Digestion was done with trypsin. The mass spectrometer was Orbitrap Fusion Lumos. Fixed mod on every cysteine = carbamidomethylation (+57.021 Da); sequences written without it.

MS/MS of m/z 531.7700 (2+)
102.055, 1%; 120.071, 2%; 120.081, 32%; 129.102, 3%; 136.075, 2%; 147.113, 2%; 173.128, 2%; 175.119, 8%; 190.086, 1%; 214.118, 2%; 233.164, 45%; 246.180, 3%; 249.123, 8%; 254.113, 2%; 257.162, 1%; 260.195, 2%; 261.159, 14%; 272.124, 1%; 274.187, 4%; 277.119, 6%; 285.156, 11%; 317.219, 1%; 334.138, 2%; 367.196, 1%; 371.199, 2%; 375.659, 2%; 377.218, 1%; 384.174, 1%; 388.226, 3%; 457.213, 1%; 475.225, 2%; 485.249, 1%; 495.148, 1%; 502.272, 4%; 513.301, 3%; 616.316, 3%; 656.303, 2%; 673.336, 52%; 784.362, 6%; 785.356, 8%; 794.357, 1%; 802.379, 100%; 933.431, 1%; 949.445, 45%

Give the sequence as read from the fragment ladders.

With a charge of 2+, the precursor at m/z 531.7700 amounts to 1061.525 Da as a neutral molecule.

y ladder (C-terminus first), start = water + proton (19.018):
y1 175.119: +156.101 = R
y2 274.187: +99.068 = V
y3 388.226: +114.039 = N
y4 502.272: +114.046 = N
y5 616.316: +114.044 = N
y6 673.336: +57.020 = G
y7 802.379: +129.043 = E
y8 949.445: +147.066 = F
MH+ - last y ion: 113.09 = L/I

The match is IFEGNNNVR (calculated mass 1061.525 Da). Caveat: nothing in these steps tells L from I.

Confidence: 0.99
Assigned peaks: 102.055: imm. E, 120.081: imm. F, 175.119: y1, 214.118: int NV, 233.164: a2, 249.123: int FE-28, 257.162: y2-17, 261.159: b2, 274.187: y2, 277.119: int FE, 334.138: int FEG, 371.199: y3-17, 388.226: y3, 475.225: y8(2+), 485.249: y4-17, 502.272: y4, 616.316: y5, 673.336: y6, 784.362: y7-18, 785.356: y7-17, 802.379: y7, 949.445: y8